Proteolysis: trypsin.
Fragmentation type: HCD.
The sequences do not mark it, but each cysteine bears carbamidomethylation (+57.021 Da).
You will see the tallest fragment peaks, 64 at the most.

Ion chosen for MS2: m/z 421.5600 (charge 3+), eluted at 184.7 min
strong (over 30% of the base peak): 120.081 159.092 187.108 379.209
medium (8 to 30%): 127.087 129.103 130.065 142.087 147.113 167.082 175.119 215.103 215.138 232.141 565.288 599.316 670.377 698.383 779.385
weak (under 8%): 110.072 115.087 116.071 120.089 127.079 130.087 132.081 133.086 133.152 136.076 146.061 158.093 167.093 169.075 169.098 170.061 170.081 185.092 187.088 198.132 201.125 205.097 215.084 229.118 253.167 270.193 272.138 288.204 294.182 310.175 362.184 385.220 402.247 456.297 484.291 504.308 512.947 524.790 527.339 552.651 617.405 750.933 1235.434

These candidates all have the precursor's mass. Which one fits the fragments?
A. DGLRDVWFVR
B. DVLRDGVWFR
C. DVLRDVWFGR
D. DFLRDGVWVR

Answer: C
The number of matched b and y ions is 1 for A, 6 for B, 10 for C and 1 for D.

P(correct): 0.99
Fragment matches: 187.108 a2, 379.209 y3, 159.092 W immonium, 120.081 F immonium, 599.316 b5, 565.288 y4, 232.141 y2, 698.383 b6, 175.119 y1, 215.103 b2, 779.385 y6, 385.220 internal LRD, 456.297 a4, 158.093 y1-NH3, 484.291 b4, 362.184 y3-NH3, 270.193 internal LR, 524.790 y8^2, 205.097 internal FG, 310.175 b3-H2O, 272.138 internal RD